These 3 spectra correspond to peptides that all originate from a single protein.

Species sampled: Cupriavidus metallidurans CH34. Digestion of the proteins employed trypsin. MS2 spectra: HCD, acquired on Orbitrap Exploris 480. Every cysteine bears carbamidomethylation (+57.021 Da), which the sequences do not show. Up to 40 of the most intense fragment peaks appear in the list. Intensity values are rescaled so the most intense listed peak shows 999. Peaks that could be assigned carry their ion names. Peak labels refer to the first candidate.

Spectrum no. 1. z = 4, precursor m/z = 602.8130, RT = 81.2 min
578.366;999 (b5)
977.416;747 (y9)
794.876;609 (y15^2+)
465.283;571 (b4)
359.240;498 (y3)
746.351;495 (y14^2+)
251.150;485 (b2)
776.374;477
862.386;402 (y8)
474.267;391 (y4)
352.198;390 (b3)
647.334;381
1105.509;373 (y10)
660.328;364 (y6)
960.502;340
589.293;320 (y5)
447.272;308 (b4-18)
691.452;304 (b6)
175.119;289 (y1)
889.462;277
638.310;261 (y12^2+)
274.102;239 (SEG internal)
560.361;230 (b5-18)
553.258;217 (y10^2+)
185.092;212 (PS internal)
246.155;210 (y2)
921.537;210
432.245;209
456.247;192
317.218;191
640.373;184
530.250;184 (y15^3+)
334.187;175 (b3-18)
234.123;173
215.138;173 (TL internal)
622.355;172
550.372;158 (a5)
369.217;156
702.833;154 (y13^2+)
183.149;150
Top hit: IHTLIIEPSEGLKDSDADDIAR (confidence 0.99)

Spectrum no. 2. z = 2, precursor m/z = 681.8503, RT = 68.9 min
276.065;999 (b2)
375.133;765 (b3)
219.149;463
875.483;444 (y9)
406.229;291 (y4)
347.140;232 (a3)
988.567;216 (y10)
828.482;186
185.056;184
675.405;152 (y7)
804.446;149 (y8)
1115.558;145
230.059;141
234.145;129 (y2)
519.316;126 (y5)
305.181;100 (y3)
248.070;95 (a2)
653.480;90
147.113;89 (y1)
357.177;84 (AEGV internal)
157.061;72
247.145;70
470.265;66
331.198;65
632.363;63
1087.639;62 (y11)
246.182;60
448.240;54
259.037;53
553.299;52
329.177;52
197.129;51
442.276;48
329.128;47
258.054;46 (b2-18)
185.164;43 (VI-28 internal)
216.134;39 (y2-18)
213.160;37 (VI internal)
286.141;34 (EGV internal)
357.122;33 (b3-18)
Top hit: CDVIAEGVITASK (confidence 0.99)

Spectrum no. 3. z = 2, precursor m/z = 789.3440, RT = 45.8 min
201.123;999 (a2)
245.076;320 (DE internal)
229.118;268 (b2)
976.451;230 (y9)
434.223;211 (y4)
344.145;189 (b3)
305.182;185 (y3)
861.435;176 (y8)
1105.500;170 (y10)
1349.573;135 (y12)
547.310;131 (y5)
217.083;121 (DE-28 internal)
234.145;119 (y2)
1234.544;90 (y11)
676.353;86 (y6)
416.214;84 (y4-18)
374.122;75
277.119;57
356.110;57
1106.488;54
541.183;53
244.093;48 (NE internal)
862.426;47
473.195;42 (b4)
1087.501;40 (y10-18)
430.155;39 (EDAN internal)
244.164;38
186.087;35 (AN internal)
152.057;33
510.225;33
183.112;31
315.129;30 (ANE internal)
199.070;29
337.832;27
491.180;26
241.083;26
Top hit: DLDEEDANEIEASK (confidence 0.99)

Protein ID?
Succinate--CoA ligase [ADP-forming] subunit beta (sucC, Q1LR71).

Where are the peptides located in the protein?
IHTLIIEPSEGLKDSDADDIAR (144-165), DLDEEDANEIEASK (234-247), CDVIAEGVITASK (325-337).

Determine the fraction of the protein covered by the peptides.
They cover 13% of the protein, 49 of its 388 residues.